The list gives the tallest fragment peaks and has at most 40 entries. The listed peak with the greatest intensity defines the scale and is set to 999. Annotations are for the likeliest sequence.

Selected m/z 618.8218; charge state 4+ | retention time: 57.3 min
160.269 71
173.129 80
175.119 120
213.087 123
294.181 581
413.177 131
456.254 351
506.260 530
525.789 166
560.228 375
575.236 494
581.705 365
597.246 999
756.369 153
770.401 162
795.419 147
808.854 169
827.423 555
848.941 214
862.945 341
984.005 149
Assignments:
PD internal 213.087
y_2+ 294.181
b_4+ 456.254
y_4+ 506.260
b_7+ 756.369
b_14++ 770.401
b_15++ 827.423
b_16++ 862.945
b_18++ 984.005
Possible peptides:
1) RIADENGKPRPAFSNALEPDFK (prob. 90%)
Mods: none
Mass error: +1.0 ppm
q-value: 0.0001
Protein match: Dystroglycan 1 (Dag1, Q62165)
Stretches of unproven order: R1-D4, E5-G7, K8-S14, L17-E18, P19-D20, F21-K22

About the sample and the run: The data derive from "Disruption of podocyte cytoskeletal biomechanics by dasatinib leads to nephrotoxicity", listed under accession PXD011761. Organism of origin: Mus musculus. Sample details: strain: conditionally immortalized mouse podocyte line; material: differentiated podocytes (cultured cells); treatment: dasatinib; dose: 2 µM; time: 1 h treatment; extract: phosphotyrosine immunoprecipitation, in-gel trypsin digest. Protease for the digest: trypsin. Instrument: Q Exactive.